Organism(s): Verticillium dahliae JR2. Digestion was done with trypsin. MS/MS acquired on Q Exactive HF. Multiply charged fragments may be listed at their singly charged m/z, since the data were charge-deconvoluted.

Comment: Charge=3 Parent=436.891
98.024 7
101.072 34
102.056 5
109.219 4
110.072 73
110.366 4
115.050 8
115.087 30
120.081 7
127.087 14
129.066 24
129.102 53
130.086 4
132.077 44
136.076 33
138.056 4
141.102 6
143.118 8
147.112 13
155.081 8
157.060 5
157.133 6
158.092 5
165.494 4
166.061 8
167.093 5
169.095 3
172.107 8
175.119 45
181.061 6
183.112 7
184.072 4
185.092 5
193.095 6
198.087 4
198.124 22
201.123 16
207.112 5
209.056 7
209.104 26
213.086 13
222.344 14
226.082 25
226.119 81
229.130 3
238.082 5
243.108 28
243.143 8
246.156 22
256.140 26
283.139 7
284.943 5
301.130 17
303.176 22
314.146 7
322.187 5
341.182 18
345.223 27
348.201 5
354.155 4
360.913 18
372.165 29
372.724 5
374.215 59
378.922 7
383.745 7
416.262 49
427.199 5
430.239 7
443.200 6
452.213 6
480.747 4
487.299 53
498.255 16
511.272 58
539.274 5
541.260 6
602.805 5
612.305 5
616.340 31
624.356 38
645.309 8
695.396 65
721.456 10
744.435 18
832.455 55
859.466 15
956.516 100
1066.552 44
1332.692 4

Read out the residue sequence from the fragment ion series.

The precursor m/z of 436.891 at charge 3+ translates to a neutral mass of 1307.651 Da.

y series (read from the C-terminus; start 19.018, water plus a proton):
y1 175.119: +156.101 = R
y 303.176: +128.057 = a gap that could be Q, or A + G
y 374.215: +71.039 = A
y 511.272: +137.057 = H
y 624.356: +113.084 = L/I
y 695.396: +71.040 = A
y 832.455: +137.059 = H
y 1066.552: +234.097 = a gap that could be A + Y, or F + S, or H + P
Delta mass, final y ion to intact peptide (MH+): 242.11 = a gap that could be N + Q

With a proton (1.007) as the starting point, the b ladder from the N-terminus reads:
b2 243.108: +242.101 = a gap that could be N + Q
b3 314.146: +71.038 = A

Across the two ladders, b 314.146 to the complement of y 832.455: 163.06 = Y

Together the steps give [242.101]AYHALHA[128.057]R, with each open stretch written as its mass. Read L as L or I.

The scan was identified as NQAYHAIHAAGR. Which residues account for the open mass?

Gap 242.101 -> NQ (242.102)
Gap 128.057 -> AG (128.059)
The peptide's calculated mass is 1307.648 Da.

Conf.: secure, 98%
Explained peaks:
| m/z | ion |
|---|---|
| 110.072 | Imm-H |
| 695.396 | y7 |
| 374.215 | y4 |
| 511.272 | y5 |
| 832.455 | y8 |
| 175.119 | y1 |
| 1066.552 | y10 |
| 624.356 | y6 |
| 101.072 | Imm-Q |
| 136.076 | Imm-Y |
| 372.165 | int(AYH) |
| 243.108 | b2 |
| 256.140 | y5^2 |
| 226.082 | b2-17 |
| 303.176 | y3 |
| 498.255 | y9^2 |
| 314.146 | b3 |
| 158.092 | y1-17 |
| 348.201 | y7^2 |
| 322.187 | int(HAI) |